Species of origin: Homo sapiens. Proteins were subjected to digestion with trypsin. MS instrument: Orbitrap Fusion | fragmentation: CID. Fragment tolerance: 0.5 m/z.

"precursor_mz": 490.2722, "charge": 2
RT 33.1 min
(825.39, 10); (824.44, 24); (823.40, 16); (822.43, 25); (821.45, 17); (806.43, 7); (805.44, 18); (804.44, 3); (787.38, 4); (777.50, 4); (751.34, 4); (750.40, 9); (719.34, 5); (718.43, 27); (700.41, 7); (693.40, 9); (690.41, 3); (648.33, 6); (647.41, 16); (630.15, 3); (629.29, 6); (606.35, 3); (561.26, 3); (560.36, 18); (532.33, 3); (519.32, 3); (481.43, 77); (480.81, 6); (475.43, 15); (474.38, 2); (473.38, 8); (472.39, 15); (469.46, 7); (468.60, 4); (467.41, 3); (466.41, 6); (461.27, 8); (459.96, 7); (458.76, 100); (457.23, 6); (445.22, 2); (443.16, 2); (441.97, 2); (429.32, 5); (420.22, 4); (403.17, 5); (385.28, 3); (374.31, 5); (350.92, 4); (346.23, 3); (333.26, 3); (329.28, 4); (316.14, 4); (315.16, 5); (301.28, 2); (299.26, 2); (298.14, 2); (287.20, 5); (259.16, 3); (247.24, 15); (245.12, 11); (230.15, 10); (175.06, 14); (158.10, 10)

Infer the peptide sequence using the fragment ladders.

Precursor (2+) at m/z 490.2722: neutral mass 978.530 Da.

The y-ion series, read from the C-terminus, with a start of 19.018 (water plus a proton):
y1 175.06: +156.04 = R
y3 333.26: +158.20 = possibly A + S, or G + T (order not shown)
y4 420.22: +86.96 = S
y5 519.32: +99.10 = V
y6 606.35: +87.03 = S
y7 693.40: +87.05 = S
MH+ - last y ion: 286.14 = G with the terminal +229.16

b ions read from the N-terminal end; the starting point is a proton (1.007):
b1 287.20: +286.19 = G with the terminal +229.16
b2 374.31: +87.11 = S
b3 461.27: +86.96 = S
b4 560.36: +99.09 = V
b5 647.41: +87.05 = S
b6 718.43: +71.02 = A
b7 805.44: +87.01 = S
Step from the last b ion to MH+ less water: 156.09 = R

The match is [+229.1629]-GSSVSASR (calculated mass 978.530 Da).

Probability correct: 99%
Fragment assignments: y1-17 (158.10), y1 (175.06), y2-17 (245.12), a1 (259.16), b1 (287.20), y3-18 (315.16), y3 (333.26), a2 (346.23), b2 (374.31), y4 (420.22), b3 (461.27), precursor-18(2+) (481.43), y5 (519.32), a4 (532.33), b4 (560.36), b4 M+1 (561.26), y6 (606.35), b5-18 (629.29), b5-18 M+1 (630.15), b5 (647.41), b5 M+1 (648.33), a6 (690.41), y7 (693.40), b6-18 (700.41), b6 (718.43), b6 M+1 (719.34), a7 (777.50), b7-18 (787.38), b7 (805.44), b7 M+1 (806.43)